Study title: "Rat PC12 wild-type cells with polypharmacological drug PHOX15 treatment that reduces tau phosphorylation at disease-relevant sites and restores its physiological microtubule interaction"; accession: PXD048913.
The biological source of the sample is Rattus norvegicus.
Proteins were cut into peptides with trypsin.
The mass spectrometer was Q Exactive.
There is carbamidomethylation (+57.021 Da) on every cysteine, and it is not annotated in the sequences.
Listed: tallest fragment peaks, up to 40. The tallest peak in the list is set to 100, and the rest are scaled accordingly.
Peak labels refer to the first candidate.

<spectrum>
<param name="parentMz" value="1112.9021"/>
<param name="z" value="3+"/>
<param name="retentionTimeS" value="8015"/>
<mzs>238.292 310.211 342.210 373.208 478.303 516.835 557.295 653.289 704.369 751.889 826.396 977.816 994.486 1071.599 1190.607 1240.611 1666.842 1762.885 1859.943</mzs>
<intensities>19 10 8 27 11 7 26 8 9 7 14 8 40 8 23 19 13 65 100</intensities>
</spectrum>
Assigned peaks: y17 = 1859.943, y16 = 1762.885, b10 = 994.486, y3 = 373.208, y5 = 557.295, b12 = 1190.607, b8 = 826.396, int(PAPVL) = 478.303, int(PVL) = 310.211, y6 = 704.369
Call: ILDPNSGEPAPVLSSPPPTDLSTFLSFPSPEK (fairly confident)
Error: +0.9 ppm; Organism: Rattus norvegicus; Neutral mass: 3335.684 Da